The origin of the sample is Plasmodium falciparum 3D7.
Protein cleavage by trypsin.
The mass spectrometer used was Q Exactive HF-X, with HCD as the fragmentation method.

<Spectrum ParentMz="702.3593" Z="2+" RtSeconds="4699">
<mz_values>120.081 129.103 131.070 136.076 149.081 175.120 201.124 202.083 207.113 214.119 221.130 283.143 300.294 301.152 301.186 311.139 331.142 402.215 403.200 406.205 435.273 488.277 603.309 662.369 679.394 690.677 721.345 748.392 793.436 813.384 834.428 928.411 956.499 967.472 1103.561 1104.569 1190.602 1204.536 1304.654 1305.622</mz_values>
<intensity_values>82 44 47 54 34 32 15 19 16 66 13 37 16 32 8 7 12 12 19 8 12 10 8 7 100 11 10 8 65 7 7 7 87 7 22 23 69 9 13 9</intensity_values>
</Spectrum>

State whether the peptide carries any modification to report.
No reportable modification.

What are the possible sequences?
VNSFYNPFFIR
Certainty: confident, 99%

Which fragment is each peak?
679.394 = y5+; 956.499 = y7+; 120.081 = imm. F; 1190.602 = y9+; 214.119 = b2+; 793.436 = y6+; 136.076 = imm. Y; 283.143 = b3-H2O+; 301.152 = b3+; 175.120 = y1+; 1104.569 = y8+ 13C; 1103.561 = y8+; 202.083 = internal NS; 1304.654 = y10+; 435.273 = y3+; 311.139 = internal FY; 662.369 = y5-NH3+

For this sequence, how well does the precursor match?
Expected m/z 702.3590; deviation +0.5 ppm.

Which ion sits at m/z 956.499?
Peak at m/z 956.499, assigned y7+: the last 7 residues (YNPFFIR), charge 1+.

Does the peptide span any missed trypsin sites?
It has none.